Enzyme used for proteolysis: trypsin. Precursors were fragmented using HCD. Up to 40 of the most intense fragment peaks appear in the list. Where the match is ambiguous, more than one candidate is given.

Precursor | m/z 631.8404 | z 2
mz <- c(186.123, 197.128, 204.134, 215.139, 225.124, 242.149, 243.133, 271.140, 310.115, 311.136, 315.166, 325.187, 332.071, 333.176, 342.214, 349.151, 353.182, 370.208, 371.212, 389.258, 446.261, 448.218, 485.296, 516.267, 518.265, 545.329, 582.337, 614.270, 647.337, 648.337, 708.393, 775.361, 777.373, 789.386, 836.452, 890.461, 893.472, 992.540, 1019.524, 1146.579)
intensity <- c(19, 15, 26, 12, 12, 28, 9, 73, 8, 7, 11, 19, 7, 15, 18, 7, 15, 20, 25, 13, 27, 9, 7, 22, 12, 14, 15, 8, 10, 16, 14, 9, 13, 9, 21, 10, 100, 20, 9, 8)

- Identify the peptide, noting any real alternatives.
  VGNVGGAYVLEGK (99%)

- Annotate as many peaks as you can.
  - y2-H2O, 186.123
- y2, 204.134
- internal LE-CO, 215.139
- internal LE-H2O, 225.124
- internal LE, 243.133
- b3, 271.140
- y3-H2O, 315.166
- y3, 333.176
- a4, 342.214
- internal GGAY, 349.151
- b4-NH3, 353.182
- b4, 370.208
- y4, 446.261
- y5, 545.329
- y6, 708.393
- y8, 836.452
- y9, 893.472
- y10, 992.540
- y12-NH3, 1146.579

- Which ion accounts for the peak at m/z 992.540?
  What appears at m/z 992.540 is y10, namely the last 10 residues (VGGAYVLEGK), charge 1+.

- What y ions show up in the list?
  y2, y3, y4, y5, y6, y8, y9 and y10.